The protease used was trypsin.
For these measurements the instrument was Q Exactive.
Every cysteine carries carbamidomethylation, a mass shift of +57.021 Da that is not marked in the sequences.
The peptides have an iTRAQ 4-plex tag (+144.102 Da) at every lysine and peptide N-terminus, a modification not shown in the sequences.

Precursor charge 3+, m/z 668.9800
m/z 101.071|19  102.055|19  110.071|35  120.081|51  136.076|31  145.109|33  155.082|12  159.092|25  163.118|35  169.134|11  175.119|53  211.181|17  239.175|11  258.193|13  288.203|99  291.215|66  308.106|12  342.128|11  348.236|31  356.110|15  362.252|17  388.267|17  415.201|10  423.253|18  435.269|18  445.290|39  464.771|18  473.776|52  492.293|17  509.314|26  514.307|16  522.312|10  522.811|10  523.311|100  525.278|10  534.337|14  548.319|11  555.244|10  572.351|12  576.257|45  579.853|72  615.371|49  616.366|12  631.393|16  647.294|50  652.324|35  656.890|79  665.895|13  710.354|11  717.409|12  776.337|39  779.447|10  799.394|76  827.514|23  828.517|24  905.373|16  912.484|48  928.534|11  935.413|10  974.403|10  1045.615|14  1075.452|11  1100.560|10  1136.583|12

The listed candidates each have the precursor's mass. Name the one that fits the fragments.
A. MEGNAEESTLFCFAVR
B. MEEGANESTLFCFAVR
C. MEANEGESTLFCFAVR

MEGNAEESTLFCFAVR (A).

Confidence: confident, 99%
Labelled peaks:
m/z 102.055: imm(E)
m/z 120.081: imm(F)
m/z 145.109: cleaved tag
m/z 175.119: y1
m/z 492.293: y4
m/z 576.257: b4
m/z 647.294: b5
m/z 652.324: y5
m/z 776.337: b6
m/z 799.394: y6
m/z 905.373: b7
m/z 912.484: y7
m/z 974.403: b8-H2O
m/z 1075.452: b9-H2O
m/z 1100.560: y9